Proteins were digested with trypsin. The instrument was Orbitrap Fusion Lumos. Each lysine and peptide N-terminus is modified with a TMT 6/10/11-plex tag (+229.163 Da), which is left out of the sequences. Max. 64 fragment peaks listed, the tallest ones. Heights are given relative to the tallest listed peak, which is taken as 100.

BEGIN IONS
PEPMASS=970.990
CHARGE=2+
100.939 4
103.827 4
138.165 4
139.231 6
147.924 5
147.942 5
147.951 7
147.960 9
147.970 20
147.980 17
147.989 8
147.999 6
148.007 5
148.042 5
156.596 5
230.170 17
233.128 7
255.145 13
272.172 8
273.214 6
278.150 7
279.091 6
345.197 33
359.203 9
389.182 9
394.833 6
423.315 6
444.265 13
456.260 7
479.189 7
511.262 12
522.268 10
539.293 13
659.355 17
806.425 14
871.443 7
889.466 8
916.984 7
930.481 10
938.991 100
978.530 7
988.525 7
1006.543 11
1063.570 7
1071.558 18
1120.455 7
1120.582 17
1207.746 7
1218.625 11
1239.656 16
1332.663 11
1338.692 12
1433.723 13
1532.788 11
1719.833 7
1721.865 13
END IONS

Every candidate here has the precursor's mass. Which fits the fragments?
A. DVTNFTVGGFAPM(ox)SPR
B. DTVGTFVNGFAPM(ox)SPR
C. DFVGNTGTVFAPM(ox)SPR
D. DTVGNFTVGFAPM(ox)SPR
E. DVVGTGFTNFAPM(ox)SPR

Option A, DVTNFTVGGFAPM(ox)SPR.

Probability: 0.99
What each peak is: 272.17 -> y2 +PR, 359.20 -> y3 +S, 345.20 -> b1 +D, 444.27 -> b2 +V, 659.36 -> b4 +TN, 806.43 -> b5 +F, 1006.54 -> b7 +TV, 1063.57 -> b8 +G, 1120.58 -> b9 +G, 1338.69 -> b11 +FA, 255.15 -> y2-NH3, 539.29 -> y5-CH4SO, 871.44 -> y9-CH4SO, 1071.56 -> y11-CH4SO, 1218.63 -> y12-CH4SO, 1332.66 -> y13-CH4SO, 1433.72 -> y14-CH4SO, 1532.79 -> y15-CH4SO, 889.47 -> b6-H2O, 988.53 -> b7-H2O, 938.99 -> precursor-CH4SO^2, 230.17 -> cleaved tag